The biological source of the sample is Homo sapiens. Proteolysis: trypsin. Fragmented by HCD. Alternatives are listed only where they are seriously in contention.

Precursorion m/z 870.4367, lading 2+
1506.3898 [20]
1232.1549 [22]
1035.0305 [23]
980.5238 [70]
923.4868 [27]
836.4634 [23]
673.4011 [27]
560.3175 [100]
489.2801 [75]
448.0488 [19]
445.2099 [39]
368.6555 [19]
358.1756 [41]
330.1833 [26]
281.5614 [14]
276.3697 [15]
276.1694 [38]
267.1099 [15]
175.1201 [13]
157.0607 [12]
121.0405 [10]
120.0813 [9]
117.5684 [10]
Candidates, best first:
1. (pyro)-QFVSSDLGSYIANVTR: near certain
Explained intensity: 73%
Cleavages seen: 10 of 15
Source protein: Hyaluronidase-4 (HYAL4, Q2M3T9)
Protein positions: 356-371
Precursor neutral mass: 1738.859 Da
Order not fixed by the main ion series: Q1-V3, S5-L7, N13-V14
Matched peaks: 120.0813: imm. F; 175.1201: y1; 276.1694: y2; 330.1833: a3; 358.1756: b3; 445.2099: b4; 489.2801: y4; 560.3175: y5; 673.4011: y6; 836.4634: y7; 923.4868: y8; 980.5238: y9